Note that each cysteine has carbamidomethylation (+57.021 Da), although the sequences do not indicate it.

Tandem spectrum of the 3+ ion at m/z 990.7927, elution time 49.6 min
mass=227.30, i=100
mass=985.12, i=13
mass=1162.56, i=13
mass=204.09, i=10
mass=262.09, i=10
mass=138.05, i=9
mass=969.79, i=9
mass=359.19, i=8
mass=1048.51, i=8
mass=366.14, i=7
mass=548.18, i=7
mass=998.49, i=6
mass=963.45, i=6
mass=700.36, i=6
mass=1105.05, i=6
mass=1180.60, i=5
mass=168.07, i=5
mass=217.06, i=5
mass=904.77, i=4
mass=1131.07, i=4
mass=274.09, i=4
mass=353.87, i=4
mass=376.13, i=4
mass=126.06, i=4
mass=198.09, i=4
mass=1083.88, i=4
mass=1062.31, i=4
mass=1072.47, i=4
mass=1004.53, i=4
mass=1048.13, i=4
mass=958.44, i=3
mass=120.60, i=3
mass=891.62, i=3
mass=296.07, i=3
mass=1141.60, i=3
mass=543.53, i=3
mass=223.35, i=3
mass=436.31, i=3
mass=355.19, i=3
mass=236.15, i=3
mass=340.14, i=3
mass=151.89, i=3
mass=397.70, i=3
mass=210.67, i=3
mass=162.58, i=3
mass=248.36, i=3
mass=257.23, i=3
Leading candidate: M[Oxidation]NNGDVDLTSDRYSM[Oxidation]VGGNLVINNPDK
Confidence: 90%
Calculated mass: 2969.3495 Da; Intensity explained: 24%; Bond coverage: 8 of 26; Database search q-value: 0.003; Protein match: Contactin-1 (CNTN1, Q12860); Location: 79-105; Taxon: Homo sapiens; Precursor neutral mass: 2969.356 Da
Explained peaks:
m/z 985.12: parent-NH3³⁺
m/z 1162.56: y21²⁺
m/z 262.09: b2
m/z 359.19: y3
m/z 1048.51: y19²⁺
m/z 548.18: b5
m/z 700.36: y6
m/z 1105.05: y20²⁺
m/z 376.13: b3
m/z 198.09: b2-CH4SO

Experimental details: The sample originates from Homo sapiens. Carotid endarterectomy specimens from symptomatic and asymptomatic patients were dissected into the maximally diseased plaque zone and adjacent marginal zones. Extracellular vesicles were isolated from each region and profiled by label-free proteomics alongside a subset of intact tissues. The aim is to see how the plaque vesicle proteome differs by symptom status and tissue region. Cleavage enzyme: trypsin. Instrument: Orbitrap Exploris 480 (fragmentation by HCD).